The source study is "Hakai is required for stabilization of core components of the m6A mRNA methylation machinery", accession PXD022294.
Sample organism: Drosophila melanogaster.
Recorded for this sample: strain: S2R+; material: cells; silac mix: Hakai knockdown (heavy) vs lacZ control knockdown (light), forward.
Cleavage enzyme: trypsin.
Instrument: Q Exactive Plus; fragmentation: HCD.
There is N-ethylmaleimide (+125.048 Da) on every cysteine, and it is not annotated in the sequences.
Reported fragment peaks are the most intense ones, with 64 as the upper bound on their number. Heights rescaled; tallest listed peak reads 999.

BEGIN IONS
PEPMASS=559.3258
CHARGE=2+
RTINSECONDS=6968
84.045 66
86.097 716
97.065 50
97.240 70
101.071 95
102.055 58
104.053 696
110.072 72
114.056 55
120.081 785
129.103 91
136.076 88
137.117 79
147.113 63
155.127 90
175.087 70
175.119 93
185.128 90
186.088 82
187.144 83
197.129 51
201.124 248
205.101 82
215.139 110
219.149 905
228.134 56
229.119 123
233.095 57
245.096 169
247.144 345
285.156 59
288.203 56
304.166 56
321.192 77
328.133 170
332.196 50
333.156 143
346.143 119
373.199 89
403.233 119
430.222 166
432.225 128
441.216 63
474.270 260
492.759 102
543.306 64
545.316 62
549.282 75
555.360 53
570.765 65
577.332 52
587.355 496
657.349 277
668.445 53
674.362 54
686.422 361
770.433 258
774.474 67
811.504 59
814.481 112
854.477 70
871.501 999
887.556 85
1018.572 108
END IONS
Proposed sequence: VFGQVLAAFR(+10) (99%)
Precursor error: +4.6 ppm
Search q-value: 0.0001
Neutral mass: 1116.637 Da
Residues whose order the peaks leave open: none
Explained peaks:
imm Q-NH3: 84.045
imm L/I: 86.097
imm Q: 101.071
imm F: 120.081
y1: 185.128
int. GQ: 186.088
a2: 219.149
int. QV: 228.134
b2: 247.144
int. GQV: 285.156
b3: 304.166
y2: 332.196
int. FGQ: 333.156
y3: 403.233
b4: 432.225
y4: 474.270
y5: 587.355
y6: 686.422
y7: 814.481
y8-NH3: 854.477
y8: 871.501
y9: 1018.572